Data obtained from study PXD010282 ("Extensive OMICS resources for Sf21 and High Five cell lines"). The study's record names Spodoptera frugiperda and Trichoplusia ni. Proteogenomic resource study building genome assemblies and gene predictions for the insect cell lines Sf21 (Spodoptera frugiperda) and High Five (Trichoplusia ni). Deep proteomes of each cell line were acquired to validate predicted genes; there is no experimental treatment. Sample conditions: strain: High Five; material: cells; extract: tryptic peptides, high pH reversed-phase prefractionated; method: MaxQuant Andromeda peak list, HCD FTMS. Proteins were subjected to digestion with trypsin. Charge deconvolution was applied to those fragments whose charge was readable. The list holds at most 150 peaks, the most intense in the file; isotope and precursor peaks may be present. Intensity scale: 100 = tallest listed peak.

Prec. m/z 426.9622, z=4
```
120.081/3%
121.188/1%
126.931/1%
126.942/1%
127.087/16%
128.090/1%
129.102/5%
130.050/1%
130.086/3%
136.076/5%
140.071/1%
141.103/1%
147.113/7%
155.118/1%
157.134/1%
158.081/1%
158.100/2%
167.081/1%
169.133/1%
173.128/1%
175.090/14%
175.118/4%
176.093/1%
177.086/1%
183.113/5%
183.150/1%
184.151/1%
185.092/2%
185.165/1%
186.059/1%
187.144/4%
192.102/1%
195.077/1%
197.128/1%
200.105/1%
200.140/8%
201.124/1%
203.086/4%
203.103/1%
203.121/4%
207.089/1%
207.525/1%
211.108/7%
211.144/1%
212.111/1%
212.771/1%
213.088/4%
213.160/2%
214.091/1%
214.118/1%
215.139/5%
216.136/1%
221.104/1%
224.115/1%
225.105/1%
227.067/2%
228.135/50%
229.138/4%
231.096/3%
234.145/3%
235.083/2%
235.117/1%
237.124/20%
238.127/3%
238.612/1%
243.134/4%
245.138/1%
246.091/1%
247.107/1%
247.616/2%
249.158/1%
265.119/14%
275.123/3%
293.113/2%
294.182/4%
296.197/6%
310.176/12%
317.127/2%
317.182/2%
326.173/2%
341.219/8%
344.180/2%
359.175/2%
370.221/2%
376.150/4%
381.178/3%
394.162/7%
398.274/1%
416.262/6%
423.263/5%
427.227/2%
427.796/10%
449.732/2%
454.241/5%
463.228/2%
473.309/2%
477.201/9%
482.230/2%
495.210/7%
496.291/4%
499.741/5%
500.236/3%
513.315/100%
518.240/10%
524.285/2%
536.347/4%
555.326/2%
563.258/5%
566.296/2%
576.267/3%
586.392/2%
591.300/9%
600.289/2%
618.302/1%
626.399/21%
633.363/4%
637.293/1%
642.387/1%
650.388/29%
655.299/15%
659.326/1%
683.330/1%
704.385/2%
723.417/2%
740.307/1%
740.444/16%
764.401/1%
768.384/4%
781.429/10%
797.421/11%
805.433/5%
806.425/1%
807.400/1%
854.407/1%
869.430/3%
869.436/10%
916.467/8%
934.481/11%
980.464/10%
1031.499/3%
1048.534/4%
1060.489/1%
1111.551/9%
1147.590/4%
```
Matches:
  TYETVLETIHHM[+15.9949]SK 99%
PTMs: oxidation on M12; Calculated mass: 1703.8189 Da; Precursor mass error: +0.5 ppm; Share of listed intensity explained: 28%; Backbone bonds with an ion: 12 of 13; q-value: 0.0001; Observed mass: 1703.820 Da; Order not shown by the fragments: T1-Y2
Ions assigned:
| m/z | ion |
|---|---|
| 147.113 | y1+ |
| 234.145 | y2+ |
| 381.178 | y3+ |
| 518.240 | y4+ |
| 655.299 | y5+ |
| 768.384 | y6+ |
| 869.430 | y7+ |
| 499.741 | y8++ |
| 1111.551 | y9+ |
| 265.119 | b2+ |
| 394.162 | b3+ |
| 495.210 | b4+ |
| 129.102 | y1-H2O+ |
| 130.086 | y1-NH3+ |
| 216.136 | y2-H2O+ |
| 317.182 | y3-CH4SO+ |
| 454.241 | y4-CH4SO+ |
| 591.300 | y5-CH4SO+ |
| 637.293 | y5-H2O+ |
| 704.385 | y6-CH4SO+ |
| 805.433 | y7-CH4SO+ |
| 934.481 | y8-CH4SO+ |
| 980.464 | y8-H2O+ |
| 247.107 | b2-H2O+ |
| 376.150 | b3-H2O+ |
| 477.201 | b4-H2O+ |
| 576.267 | b5-H2O+ |
| 237.124 | a2+ |
| 326.173 | internal LET-H2O |
| 344.180 | internal LET |
| 136.076 | Y immonium |
| 238.127 | a2+ isotope |